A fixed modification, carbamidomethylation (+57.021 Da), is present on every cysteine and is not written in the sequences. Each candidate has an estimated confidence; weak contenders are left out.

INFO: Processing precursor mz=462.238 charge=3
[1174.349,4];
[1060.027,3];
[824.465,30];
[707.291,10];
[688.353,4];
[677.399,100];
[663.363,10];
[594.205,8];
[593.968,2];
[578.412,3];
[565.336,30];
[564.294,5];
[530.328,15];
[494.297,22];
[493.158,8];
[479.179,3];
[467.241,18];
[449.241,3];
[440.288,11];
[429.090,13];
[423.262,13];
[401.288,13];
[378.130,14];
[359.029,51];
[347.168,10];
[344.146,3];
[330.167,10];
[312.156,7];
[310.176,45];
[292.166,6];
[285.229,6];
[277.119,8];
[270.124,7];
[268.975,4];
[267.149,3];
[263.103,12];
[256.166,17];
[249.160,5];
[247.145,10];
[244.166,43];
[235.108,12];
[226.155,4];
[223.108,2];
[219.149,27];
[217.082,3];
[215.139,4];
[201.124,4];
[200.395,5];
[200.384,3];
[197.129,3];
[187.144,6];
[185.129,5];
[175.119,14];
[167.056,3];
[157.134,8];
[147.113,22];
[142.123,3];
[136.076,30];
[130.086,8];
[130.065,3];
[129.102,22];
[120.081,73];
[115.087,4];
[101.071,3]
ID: ITDFDDLAAIYK
ID confidence: high, 99%
Also possible: none in contention
Mods: none
Measured neutral mass: 1383.692 Da
Residues the ladder does not order: I1-T2, F4-D6
Fragment matches: 120.081 = F immonium | 129.102 = y1-18 | 130.086 = y1-17 | 136.076 = Y immonium | 147.113 = y1 | 187.144 = a2 | 197.129 = b2-18 | 215.139 = b2 | 256.166 = internal-LAA | 292.166 = y2-18 | 310.176 = y2 | 312.156 = b3-18 | 330.167 = b3 | 344.146 = internal-DDL | 378.130 = internal-DFD | 423.262 = y3 | 479.179 = internal-TDFD | 493.158 = internal-DFDD | 494.297 = y4 | 565.336 = y5 | 707.291 = b6
Probably mixed in: VFFELLR (2+, m/z 462.27): 175.119 = y1 | 247.145 = b2 | 401.288 = y3 | 530.328 = y4 | 677.399 = y5 | 824.465 = y6

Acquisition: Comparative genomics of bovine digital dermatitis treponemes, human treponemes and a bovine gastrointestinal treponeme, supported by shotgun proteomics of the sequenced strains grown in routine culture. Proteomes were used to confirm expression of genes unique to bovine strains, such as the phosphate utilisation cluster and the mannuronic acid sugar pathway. Recorded for this sample: organism: Treponema phagedenis; material: cell pellet. Proteins were cut into peptides with trypsin. MS used: Q Exactive.